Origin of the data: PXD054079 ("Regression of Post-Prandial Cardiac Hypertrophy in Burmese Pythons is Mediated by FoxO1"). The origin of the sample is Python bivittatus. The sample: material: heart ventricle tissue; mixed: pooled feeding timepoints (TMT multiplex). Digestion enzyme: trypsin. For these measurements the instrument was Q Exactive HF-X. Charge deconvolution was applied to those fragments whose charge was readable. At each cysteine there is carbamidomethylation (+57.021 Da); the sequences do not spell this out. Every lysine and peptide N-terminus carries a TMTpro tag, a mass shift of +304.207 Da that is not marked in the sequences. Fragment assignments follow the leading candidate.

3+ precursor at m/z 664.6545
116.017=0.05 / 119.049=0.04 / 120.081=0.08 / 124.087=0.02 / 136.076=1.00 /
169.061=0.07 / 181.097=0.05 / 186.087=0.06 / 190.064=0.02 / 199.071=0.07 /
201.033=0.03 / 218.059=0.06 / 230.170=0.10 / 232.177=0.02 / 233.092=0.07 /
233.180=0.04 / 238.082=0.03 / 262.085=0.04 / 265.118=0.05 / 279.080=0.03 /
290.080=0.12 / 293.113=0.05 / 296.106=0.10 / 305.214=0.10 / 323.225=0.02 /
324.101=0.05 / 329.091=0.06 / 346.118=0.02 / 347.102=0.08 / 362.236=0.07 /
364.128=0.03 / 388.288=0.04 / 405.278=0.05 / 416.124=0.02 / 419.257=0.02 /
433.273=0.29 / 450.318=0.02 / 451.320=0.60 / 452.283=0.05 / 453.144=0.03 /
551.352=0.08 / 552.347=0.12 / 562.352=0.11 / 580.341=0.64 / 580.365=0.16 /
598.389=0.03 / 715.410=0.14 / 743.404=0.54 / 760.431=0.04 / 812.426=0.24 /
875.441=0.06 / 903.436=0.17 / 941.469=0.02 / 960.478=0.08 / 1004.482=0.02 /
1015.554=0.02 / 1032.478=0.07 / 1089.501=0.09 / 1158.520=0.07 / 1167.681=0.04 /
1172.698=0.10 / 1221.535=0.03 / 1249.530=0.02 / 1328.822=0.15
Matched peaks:
y1 +K	451.32
y2 +E	580.37
y5 +GCY	960.48
b1 +G	362.24
b2 +A	433.27
b3 +F	580.34
b4 +Y	743.40
b5 +C	903.44
b6 +E	1032.48
b7 +G	1089.50
b8 +C	1249.53
y2-H2O	562.35
a2	405.28
a3	552.35
a4	715.41
a5	875.44
a6	1004.48
a8	1221.54
int(GC-CO)	190.06
int(GC)	218.06
int(CE-CO)	262.09
int(YE-CO)	265.12
int(CE)	290.08
int(YE)	293.11
int(YC-CO)	296.11
int(YC)	324.10
int(CEG-H2O)	329.09
int(CEG)	347.10
int(YCE)	453.14
imm. F	120.08
imm. Y	136.08
intact tag	305.21
Candidate: GAFYCEGCYEK
Match confidence: 99%
Molecular formula: C76[13C]14H132N16[15N]4O26S2
Monoisotopic mass: 1990.9414 Da
Precursor error: +0.1 ppm
Intensity explained: 75%
Cleavages seen: 10 of 10
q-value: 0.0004
Protein: PDZ and LIM domain protein 5-like (LOC103062788, A0A9F2WB60)
Residues: 390-400
Measured neutral mass: 1990.942 Da
Order not fixed by the main ion series: none